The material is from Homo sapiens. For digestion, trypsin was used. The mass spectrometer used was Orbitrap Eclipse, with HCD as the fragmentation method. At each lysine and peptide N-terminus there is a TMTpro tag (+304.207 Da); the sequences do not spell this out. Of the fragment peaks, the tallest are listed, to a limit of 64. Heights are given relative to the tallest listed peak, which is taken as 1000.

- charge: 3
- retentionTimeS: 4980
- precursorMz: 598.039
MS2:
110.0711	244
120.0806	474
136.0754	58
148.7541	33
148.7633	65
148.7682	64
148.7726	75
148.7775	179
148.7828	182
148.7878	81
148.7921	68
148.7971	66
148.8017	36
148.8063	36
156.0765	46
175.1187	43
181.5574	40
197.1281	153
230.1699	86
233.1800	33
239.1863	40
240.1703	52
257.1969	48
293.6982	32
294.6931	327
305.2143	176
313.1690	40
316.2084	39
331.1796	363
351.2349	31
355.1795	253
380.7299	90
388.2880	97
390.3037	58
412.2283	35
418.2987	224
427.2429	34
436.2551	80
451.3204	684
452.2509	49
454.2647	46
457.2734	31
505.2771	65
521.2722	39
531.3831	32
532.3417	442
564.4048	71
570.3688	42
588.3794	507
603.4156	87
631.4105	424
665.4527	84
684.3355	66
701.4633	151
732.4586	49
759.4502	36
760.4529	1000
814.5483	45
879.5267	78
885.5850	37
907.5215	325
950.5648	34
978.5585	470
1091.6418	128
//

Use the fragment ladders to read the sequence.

The 3+ precursor at m/z 598.039 corresponds to a neutral mass of 1791.095 Da.

y ions: C-terminus first, starting mass water plus a proton (19.018):
y1 451.3204: +432.3026 = K(+304.21)
y2 588.3794: +137.0590 = H
y3 701.4633: +113.0839 = L/I
y4 814.5483: +113.0850 = L/I
y5 885.5850: +71.0367 = A
From the final y ion to the full peptide (MH+): 906.52 = unidentified residues

b ladder, starting at 1.007 for a proton, read from the N-terminus:
b1 418.2987: +417.2914 = L/I with the terminal +304.21
b2 532.3417: +114.0430 = N
b3 631.4105: +99.0688 = V
b4 760.4529: +129.0424 = E
b5 907.5215: +147.0686 = F
b6 978.5585: +71.0370 = A
b7 1091.6418: +113.0833 = L/I
Beyond the last b ion, up to the whole peptide (MH+, less water): 682.45 = unidentified residues

The peptide in the match is LNVEFALIHK, at 1791.090 Da by calculation. The steps do not tell L from I, so the letters chosen there are not shown by the ladders.

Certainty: 0.99
Peak labels: imm(H) = 110.0711, imm(F) = 120.0806, y2++ = 294.6931, tag ion = 305.2143, y3++ = 351.2349, a1+ = 390.3037, b1+ = 418.2987, y1+ = 451.3204, b2+ = 532.3417, y2-H2O+ = 570.3688, y2+ = 588.3794, a3+ = 603.4156, b3+ = 631.4105, y3+ = 701.4633, a4+ = 732.4586, b4+ = 760.4529, y4+ = 814.5483, a5+ = 879.5267, y5+ = 885.5850, b5+ = 907.5215, a6+ = 950.5648, b6+ = 978.5585, b7+ = 1091.6418